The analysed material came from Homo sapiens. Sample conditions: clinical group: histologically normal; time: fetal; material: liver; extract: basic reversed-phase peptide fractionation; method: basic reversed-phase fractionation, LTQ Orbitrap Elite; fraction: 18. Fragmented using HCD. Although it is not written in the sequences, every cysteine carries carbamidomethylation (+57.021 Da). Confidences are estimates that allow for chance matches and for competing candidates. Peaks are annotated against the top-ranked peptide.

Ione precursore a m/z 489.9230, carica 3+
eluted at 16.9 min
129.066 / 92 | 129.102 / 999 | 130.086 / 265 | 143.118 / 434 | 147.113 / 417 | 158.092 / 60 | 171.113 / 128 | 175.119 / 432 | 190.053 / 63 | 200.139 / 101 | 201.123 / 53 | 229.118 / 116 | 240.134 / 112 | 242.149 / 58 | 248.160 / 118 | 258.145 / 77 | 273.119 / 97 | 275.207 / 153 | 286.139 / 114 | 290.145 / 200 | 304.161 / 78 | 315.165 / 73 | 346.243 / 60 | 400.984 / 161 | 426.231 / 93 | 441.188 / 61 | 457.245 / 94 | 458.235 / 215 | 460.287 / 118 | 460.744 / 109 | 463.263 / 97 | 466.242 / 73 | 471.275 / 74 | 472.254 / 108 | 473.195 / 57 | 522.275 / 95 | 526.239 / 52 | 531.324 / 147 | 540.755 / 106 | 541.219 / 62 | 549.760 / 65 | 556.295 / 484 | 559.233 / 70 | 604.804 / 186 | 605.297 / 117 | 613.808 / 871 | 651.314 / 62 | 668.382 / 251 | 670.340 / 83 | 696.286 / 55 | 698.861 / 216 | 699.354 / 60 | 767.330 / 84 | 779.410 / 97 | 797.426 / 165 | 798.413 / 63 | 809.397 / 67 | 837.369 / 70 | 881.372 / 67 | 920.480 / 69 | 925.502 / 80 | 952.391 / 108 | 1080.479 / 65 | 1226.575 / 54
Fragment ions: 147.113 is y1 +K, 275.207 is y2 +K, 346.243 is y3 +A, 460.287 is y4 +N, 531.324 is y5 +A, 668.382 is y6 +H, 797.426 is y7 +E, 463.263 is y8^2+ +K, 556.295 is y10^2+ +GE, 613.808 is y11^2+ +D, 698.861 is y13^2+ +GI, 466.242 is y13^3+, 129.066 is b2 +AG, 242.149 is b3 +I, 129.102 is y1-H2O, 130.086 is y1-NH3, 779.410 is y7-H2O, 604.804 is y11-H2O^2+, 605.297 is y11-NH3^2+, 143.118 is GI-CO internal, 171.113 is GI internal, 200.139 is AK internal, 201.123 is ID-CO internal, 229.118 is ID internal, 240.134 is EK-H2O internal, 258.145 is EK internal, 286.139 is GID internal, 315.165 is GEK internal
Best match: AGIDGEKEHANAKK
Assignment confidence: firm
Mods: none; Molecular formula: C61H102N20O22; Theoretical neutral mass: 1466.7478 Da; Mass error: -0.4 ppm; Matched intensity: 64%; Bonds covered: 12 of 13; Order not fixed by the main ion series: G5-E6